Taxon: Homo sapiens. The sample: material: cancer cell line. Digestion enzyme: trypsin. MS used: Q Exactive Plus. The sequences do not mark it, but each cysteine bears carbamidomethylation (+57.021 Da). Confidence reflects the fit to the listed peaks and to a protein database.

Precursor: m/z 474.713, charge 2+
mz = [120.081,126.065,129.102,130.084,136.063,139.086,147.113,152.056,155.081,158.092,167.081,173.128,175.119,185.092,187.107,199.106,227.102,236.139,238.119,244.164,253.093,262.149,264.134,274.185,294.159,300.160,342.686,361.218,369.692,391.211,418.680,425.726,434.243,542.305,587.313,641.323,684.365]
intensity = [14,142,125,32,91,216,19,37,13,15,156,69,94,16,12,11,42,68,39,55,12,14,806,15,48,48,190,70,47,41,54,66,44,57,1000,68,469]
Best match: S[Phospho]PPPEVSR - 99%
Modified residues: phosphorylation on S1
Elemental formula: C37H62N11O16P
Bonds covered: 6 of 7
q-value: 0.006
Measured neutral mass: 947.411 Da
Cleavage: one end was not made by the enzyme
Ions assigned: 158.092 = y1-NH3 | 167.081 = b2-H3PO4 | 175.119 = y1 | 187.107 = internal VS | 199.106 = internal PE-CO | 227.102 = internal PE | 262.149 = y2 | 264.134 = b3-H3PO4 | 294.159 = y5^2 | 342.686 = y6^2 | 361.218 = y3 | 391.211 = y7^2 | 425.726 = parent-H3PO4^2 | 587.313 = y5 | 684.365 = y6